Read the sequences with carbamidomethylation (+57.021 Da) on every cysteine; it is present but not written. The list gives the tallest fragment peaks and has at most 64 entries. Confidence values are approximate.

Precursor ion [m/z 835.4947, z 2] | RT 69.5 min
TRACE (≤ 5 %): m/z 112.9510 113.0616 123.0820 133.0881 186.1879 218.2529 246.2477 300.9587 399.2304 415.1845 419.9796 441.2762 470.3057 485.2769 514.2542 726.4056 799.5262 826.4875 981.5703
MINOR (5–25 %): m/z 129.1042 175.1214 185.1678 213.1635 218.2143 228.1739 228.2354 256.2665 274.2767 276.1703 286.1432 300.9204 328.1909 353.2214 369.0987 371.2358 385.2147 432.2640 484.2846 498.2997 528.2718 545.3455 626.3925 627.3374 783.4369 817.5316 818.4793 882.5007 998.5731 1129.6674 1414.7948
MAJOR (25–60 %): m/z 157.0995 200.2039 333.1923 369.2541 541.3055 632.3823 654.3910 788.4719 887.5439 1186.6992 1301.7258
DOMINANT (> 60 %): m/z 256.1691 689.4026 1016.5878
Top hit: (+43.01)-LVLDGIEVVGSLVGTR
ID confidence: good
Calculated monoisotopic mass: 1668.9410 Da
Mass error: +20.2 ppm
Matched intensity: 80%
Cleavages seen: 15 of 15
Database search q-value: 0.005
Measured neutral mass: 1668.975 Da
Peak identities: 129.10 [a1+]; 157.10 [b1+]; 175.12 [y1+]; 185.17 [internal VL-CO]; 213.16 [internal VL]; 228.17 [a2+]; 256.17 [b2+]; 276.17 [y2+]; 286.14 [internal LDG]; 328.19 [internal VLD]; 333.19 [y3+]; 369.25 [b3+]; 371.24 [internal LVGT]; 385.21 [internal VLDG]; 399.23 [internal LDGI]; 432.26 [y4+]; 441.28 [internal IEVV]; 484.28 [b4+]; 541.31 [b5+]; 545.35 [y5+]; 626.39 [a6+]; 632.38 [y6+]; 654.39 [b6+]; 689.40 [y7+]; 783.44 [b7+]; 788.47 [y8+]; 826.49 [prec-H2O++]; 882.50 [b8+]; 887.54 [y9+]; 981.57 [b9+]; 998.57 [y10-H2O+]; 1016.59 [y10+]; 1129.67 [y11+]; 1186.70 [y12+]; 1301.73 [y13+]; 1414.79 [y14+]

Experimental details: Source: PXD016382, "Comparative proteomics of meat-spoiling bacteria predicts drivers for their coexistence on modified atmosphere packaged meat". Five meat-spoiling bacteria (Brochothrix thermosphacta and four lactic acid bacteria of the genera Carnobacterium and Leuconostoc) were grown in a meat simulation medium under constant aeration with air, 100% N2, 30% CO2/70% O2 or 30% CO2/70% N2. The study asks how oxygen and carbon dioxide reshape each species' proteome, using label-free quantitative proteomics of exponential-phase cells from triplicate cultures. The proteins had been digested by trypsin. Fragmentation was carried out by HCD, with Q Exactive HF-X as the instrument.